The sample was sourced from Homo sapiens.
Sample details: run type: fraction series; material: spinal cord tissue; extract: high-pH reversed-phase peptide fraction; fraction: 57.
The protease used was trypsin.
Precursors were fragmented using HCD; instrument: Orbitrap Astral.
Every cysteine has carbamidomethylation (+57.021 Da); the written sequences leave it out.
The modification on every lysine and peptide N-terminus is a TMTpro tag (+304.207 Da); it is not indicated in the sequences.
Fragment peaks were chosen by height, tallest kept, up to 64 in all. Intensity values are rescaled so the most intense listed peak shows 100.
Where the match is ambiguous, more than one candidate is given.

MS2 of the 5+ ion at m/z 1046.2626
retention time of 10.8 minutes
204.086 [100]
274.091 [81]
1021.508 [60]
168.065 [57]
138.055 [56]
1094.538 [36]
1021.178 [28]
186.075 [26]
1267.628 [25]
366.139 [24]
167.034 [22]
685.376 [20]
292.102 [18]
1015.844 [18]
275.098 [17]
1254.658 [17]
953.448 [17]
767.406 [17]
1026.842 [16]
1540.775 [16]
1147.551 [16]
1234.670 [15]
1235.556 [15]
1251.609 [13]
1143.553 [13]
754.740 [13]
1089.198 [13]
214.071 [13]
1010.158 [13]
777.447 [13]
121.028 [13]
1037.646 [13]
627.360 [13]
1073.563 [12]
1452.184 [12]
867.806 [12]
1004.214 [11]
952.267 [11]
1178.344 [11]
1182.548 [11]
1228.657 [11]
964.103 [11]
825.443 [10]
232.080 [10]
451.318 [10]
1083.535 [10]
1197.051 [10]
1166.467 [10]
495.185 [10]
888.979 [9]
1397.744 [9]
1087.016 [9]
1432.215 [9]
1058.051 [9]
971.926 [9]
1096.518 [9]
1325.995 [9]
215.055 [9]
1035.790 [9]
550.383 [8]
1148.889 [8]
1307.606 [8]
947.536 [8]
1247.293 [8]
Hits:
1) DGSIVIHNLDYSDN(HexNAc3Hex5Fuc1NeuAc2)GTFTCDVK at M+1 90%
Mods: an N-glycan of composition HexNAc3Hex5Fuc1NeuAc2 on N14 | Elemental formula: C203[13C]14H343N35[15N]4O105S | Theoretical neutral mass: 5225.2771 Da | Explained intensity: 41% | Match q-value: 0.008 | Organism: Homo sapiens | Measured neutral mass: 5226.277 Da (M+1 peak)
Labelled peaks:
HexNAc oxonium 204.086
NeuAc-H2O oxonium 274.091
HexNAc-2H2O oxonium 168.065
HexNAc fragment oxonium 138.055
Y1^3+ 1094.538
HexNAc-H2O oxonium 186.075
HexHexNAc oxonium 366.139
NeuAc oxonium 292.102
Y0^3+ 1026.842
b9^2+ 627.360
y6 1073.563
y4 825.443
y1 451.318
y2 550.383